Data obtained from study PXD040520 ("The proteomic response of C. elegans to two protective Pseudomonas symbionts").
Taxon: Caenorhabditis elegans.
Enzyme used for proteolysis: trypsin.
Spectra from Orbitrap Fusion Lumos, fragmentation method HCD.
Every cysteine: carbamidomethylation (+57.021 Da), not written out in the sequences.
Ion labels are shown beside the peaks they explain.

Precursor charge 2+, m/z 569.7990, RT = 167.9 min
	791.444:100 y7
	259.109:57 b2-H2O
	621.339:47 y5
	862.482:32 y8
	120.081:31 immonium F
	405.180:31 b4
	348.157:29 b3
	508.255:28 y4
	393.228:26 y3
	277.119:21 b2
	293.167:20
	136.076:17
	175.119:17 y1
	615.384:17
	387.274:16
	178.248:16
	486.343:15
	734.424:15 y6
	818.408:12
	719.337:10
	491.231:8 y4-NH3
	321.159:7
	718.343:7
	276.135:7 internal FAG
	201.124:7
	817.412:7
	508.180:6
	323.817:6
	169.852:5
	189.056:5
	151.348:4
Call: (+42.01)-SFAGLLDFAR [99%]
Chemical formula: C53H79N13O15
Error: +1.4 ppm
Neutral mass: 1137.583 Da
Residues the ladder does not order: S1-F2, F8-A9